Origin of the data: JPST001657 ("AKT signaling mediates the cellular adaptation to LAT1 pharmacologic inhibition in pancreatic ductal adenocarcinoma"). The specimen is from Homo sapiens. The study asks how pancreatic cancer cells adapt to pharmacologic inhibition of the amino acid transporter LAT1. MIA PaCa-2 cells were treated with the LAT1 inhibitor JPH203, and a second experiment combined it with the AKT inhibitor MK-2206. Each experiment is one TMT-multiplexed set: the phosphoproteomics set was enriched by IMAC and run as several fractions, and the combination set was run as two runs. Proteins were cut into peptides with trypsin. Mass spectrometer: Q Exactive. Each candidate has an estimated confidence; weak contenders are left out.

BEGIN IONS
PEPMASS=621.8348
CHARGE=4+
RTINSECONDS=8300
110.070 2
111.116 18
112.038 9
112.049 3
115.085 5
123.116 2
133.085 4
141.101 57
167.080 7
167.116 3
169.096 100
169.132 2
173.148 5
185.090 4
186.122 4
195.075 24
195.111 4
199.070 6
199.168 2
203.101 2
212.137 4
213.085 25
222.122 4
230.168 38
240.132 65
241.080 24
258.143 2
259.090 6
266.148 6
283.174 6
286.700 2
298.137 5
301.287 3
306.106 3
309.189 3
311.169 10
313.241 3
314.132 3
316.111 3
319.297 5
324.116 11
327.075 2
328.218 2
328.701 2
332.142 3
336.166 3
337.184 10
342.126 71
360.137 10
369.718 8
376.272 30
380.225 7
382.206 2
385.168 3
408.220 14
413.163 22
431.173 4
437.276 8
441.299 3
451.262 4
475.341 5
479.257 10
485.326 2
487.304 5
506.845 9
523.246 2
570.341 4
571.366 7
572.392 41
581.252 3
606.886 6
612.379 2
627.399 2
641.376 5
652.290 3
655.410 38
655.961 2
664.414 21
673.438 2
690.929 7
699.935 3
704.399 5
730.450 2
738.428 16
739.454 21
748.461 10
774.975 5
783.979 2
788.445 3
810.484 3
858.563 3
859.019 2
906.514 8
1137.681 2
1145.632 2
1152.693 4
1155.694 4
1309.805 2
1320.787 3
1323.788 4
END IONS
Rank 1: (+42.01)-SETAPAAPAAPAPAEK(+229.16)T(+79.97)PVK(+229.16), near certain
Elemental formula: C102[13C]8H181N24[15N]2O36P
Share of listed intensity explained: 50%
Cleavages seen: 8 of 19
From protein: Histone H1.4 (H1-4, P10412)
Protein positions: 2-21
Taxon: Homo sapiens
Precursor neutral mass: 2483.310 Da
Explained peaks: 342.126 b(3)-H2O | 240.132 int. APA | 572.392 y(3) | 655.410 y(8)-H3PO4++ | 230.168 whole tag | 376.272 y(1) | 241.080 b(2)-H2O | 413.163 b(4)-H2O | 739.454 y(10)-H3PO4++ | 408.220 int. PAAPA | 360.137 b(3) | 337.184 int. PAAP | 479.257 int. PAAPAA | 311.169 int. APAA | 506.845 y(5)-H3PO4++ | 571.366 y(6)-H3PO4++ | 690.929 y(9)-H3PO4++ | 259.090 b(2) | 266.148 int. PAP | 606.886 y(7)-H3PO4++ | 704.399 y(8)++ | 774.975 y(11)-H3PO4++ | 298.137 int. PAE | 475.341 y(2) | 431.173 b(4) | 332.142 a(3) | 652.290 b(7)-H2O | 788.445 y(10)++ | 810.484 y(12)-H3PO4++ | 581.252 b(6)-H2O | 286.700 y(3)++ | 328.218 y(4)-H3PO4++ | 1309.805 y(8)-H3PO4 | 859.019 y(13)-H3PO4++